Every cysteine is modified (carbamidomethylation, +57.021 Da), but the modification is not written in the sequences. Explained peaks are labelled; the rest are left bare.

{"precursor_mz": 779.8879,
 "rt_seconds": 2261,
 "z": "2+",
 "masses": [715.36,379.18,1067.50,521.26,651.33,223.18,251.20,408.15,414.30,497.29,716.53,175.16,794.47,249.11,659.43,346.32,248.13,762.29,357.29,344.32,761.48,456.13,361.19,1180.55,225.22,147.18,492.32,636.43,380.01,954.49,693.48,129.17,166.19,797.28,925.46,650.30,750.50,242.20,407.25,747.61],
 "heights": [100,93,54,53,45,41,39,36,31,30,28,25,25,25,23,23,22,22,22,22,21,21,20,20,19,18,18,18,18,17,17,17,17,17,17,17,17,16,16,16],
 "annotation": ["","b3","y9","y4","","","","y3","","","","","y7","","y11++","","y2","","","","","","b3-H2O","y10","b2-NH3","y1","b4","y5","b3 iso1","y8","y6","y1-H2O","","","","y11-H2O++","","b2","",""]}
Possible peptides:
#1 IQHILCTGN(deam)LCTK - almost certain, 98%
Backbone bonds with an ion: 11 of 12; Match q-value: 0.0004; Protein: Vacuolar protein sorting-associated protein 29 (VPS29, Q9UBQ0); Position in protein: 31-43; Taxon: Homo sapiens; Observed mass: 1557.761 Da; Order not fixed by the main ion series: I1-Q2

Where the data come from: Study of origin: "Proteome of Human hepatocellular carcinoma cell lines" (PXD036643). The sample originates from Homo sapiens. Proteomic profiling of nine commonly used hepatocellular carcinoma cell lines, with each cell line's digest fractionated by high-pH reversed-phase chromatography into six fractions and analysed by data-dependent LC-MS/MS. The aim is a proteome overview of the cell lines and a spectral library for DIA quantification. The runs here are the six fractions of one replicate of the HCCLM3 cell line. Conditions of this sample: run type: fraction series; strain: HCCLM3; material: cultured cells; health: hepatocellular carcinoma; medium: DMEM with 10% fetal bovine serum; extract: whole-cell lysate tryptic peptides, high-pH reversed-phase fractionated; fraction: 5. The digest was prepared with trypsin. Acquisition: HCD on Q Exactive HF. Fragment m/z values are accurate only to about 0.5.